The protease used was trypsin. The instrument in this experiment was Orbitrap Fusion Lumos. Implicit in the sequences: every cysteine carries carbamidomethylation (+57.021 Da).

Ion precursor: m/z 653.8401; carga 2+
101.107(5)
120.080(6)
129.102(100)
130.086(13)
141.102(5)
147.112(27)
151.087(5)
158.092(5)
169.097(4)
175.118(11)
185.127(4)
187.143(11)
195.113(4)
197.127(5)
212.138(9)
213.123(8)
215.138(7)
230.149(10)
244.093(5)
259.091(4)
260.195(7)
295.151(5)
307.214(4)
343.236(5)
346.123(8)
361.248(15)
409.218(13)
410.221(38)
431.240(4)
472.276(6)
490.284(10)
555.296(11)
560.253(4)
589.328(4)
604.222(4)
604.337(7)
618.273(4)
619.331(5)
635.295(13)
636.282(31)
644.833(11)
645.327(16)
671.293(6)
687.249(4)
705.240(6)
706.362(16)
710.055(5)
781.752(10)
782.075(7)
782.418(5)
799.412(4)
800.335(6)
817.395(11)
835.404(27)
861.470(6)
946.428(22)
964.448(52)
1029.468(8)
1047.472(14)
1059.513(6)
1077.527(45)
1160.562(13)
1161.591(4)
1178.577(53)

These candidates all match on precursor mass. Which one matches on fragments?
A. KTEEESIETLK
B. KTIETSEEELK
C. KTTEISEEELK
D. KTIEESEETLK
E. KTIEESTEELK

D, KTIEESEETLK.

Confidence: very high, 99%
Peak identities: 101.107 -> a1, 129.102 -> y1-H2O, 130.086 -> y1-NH3, 147.112 -> y1, 187.143 -> internal-TI-CO, 197.127 -> internal-TI-H2O, 212.138 -> b2-H2O, 213.123 -> b2-NH3, 215.138 -> internal-TI, 230.149 -> b2, 259.091 -> internal-EE, 260.195 -> y2, 343.236 -> b3, 346.123 -> internal-EES, 361.248 -> y3, 472.276 -> b4, 490.284 -> y4, 619.331 -> y5, 644.833 -> p-H2O++, 645.327 -> p-NH3++, 706.362 -> y6, 817.395 -> b7, 835.404 -> y7, 946.428 -> b8, 964.448 -> y8, 1029.468 -> b9-H2O, 1047.472 -> b9, 1059.513 -> y9-H2O, 1077.527 -> y9, 1160.562 -> b10, 1178.577 -> y10